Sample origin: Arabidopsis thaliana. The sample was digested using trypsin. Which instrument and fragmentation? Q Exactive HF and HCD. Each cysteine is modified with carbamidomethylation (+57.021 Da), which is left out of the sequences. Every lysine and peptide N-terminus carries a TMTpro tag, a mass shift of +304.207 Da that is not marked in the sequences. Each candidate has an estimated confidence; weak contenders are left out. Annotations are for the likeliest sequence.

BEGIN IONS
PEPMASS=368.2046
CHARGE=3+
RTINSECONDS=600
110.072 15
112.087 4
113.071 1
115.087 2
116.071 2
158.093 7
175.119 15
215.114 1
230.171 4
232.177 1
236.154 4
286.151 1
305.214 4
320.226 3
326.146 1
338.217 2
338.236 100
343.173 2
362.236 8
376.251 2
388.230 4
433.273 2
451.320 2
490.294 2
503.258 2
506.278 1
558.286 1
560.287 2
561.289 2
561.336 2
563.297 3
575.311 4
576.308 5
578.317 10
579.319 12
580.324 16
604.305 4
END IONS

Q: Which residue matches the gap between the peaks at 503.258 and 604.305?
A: The gap is 101.047, which matches threonine (T), residue mass 101.048.

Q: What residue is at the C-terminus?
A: R, arginine.

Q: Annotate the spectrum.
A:
ion	m/z
y1 +R	175.119
y3 +NV	388.230
y4 +D	503.258
y5 +T	604.305
b1 +G	362.236
y1-NH3	158.093
imm(H)	110.072
imm(R-NH3)	112.087
tag ion	305.214

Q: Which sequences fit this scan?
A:
  GHTDNVR	90%

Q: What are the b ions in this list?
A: b1.

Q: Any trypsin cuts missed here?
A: No missed cleavages.